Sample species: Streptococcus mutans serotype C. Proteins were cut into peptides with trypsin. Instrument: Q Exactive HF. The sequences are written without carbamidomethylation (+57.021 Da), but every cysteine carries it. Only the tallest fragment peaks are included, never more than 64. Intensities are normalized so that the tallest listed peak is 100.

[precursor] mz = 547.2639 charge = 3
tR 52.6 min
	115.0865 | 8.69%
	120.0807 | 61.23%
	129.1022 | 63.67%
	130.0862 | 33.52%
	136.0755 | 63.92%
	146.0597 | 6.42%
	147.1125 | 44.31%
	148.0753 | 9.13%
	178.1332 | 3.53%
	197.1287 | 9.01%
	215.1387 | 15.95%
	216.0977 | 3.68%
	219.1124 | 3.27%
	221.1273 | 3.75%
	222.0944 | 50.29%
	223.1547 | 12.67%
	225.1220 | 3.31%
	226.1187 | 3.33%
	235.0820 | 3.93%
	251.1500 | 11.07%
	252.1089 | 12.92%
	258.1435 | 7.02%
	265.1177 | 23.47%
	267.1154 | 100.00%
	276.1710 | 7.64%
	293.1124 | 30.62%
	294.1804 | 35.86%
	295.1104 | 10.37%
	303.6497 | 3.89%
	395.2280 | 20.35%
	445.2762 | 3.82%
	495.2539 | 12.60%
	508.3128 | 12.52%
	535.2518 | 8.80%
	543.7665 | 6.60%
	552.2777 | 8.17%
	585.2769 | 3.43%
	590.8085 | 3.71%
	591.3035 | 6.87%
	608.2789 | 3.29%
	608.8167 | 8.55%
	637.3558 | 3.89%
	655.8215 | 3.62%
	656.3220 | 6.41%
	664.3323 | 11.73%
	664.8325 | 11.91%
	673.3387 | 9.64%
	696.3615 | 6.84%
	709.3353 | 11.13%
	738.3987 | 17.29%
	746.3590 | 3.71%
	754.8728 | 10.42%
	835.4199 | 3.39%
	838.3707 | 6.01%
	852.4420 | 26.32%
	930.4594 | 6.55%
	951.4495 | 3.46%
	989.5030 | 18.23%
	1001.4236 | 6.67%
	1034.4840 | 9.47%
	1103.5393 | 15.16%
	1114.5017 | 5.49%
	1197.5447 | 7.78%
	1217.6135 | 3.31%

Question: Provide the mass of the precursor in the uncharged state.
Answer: Mass (neutral) 1638.770 Da, computed as (m/z − 1.00728) × 3.

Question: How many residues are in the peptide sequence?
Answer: 13 residues in total.

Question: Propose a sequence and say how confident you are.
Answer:
1. MYEINHNTELTFK (very high, 99%)

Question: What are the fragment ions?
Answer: imm F (120.0807); y1-H2O+ (129.1022); y1-NH3+ (130.0862); imm Y (136.0755); y1+ (147.1125); internal-LT-H2O (197.1287); internal-LT (215.1387); internal-NT (216.0977); internal-NH (252.1089); internal-YE-CO (265.1177); a2+ (267.1154); y2-H2O+ (276.1710); internal-YE (293.1124); y2+ (294.1804); b2+ (295.1104); y3+ (395.2280); y8++ (495.2539); y4+ (508.3128); y9-NH3++ (543.7665); y9++ (552.2777); y10++ (608.8167); y5+ (637.3558); y11-H2O++ (664.3323); y11-NH3++ (664.8325); y11++ (673.3387); y6+ (738.3987); y12-NH3++ (746.3590); y12++ (754.8728); y7-NH3+ (835.4199); y7+ (852.4420); y8+ (989.5030); y9+ (1103.5393)

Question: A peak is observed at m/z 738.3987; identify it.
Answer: The identity of the m/z 738.3987 peak is y6+: the last 6 residues (TELTFK), charge 1+.

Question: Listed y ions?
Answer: y1, y2, y3, y4, y5, y6, y7, y8, y9, y10, y11 and y12.

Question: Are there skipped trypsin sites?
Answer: None were missed.

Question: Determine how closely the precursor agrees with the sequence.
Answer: The expected m/z is 547.2643, making the error -0.8 ppm.